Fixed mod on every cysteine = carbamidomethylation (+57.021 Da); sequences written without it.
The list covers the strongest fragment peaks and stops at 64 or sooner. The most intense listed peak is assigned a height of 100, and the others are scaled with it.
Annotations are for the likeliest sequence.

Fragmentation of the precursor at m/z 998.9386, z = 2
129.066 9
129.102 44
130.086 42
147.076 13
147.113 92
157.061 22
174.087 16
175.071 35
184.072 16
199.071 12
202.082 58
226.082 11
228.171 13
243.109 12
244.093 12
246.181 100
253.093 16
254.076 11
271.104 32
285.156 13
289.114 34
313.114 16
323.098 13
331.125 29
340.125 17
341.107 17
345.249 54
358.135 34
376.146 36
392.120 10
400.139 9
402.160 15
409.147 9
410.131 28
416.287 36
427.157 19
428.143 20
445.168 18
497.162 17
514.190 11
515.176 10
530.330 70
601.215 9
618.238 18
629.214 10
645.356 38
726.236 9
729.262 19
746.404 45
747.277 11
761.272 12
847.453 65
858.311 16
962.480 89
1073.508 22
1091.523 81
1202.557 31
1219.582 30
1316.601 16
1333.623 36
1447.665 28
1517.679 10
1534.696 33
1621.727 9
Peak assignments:
147.11  y1
246.18  y2
345.25  y3
416.29  y4
530.33  y5
645.36  y6
746.40  y7
847.45  y8
962.48  y9
1091.52  y10
1219.58  y11
1333.62  y12
1447.67  y13
1534.70  y14
1621.73  y15
175.07  b2
289.11  b3
376.15  b4
129.10  y1-H2O
130.09  y1-NH3
228.17  y2-H2O
1073.51  y10-H2O
1202.56  y11-NH3
1316.60  y12-NH3
1517.68  y14-NH3
157.06  b2-H2O
271.10  b3-H2O
358.14  b4-H2O
445.17  b5-H2O
761.27  b8-NH3
147.08  a2
174.09  SN-CO internal
184.07  SN-H2O internal
202.08  SN internal
243.11  NQ internal
285.16  NAV internal
313.11  TDN-H2O internal
331.13  TDN internal
402.16  TDNA internal
Suggested sequence: SSNSSSNNQEDTTDNAVVK
Certainty: 99%
Other possibilities: nothing close
Elemental formula: C76H125N25O38 | Bond coverage: 17 of 18 | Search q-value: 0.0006 | Order not shown by the fragments: none

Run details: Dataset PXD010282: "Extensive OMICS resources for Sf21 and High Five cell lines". Species listed for the study: Spodoptera frugiperda and Trichoplusia ni. Experimental condition: strain: Sf21; material: cells; extract: tryptic peptides, high pH reversed-phase prefractionated; method: MaxQuant Andromeda peak list, HCD FTMS. Digestion: trypsin. These are deconvoluted peaks, so an ion of higher charge, the precursor included, can appear at its 1+ m/z.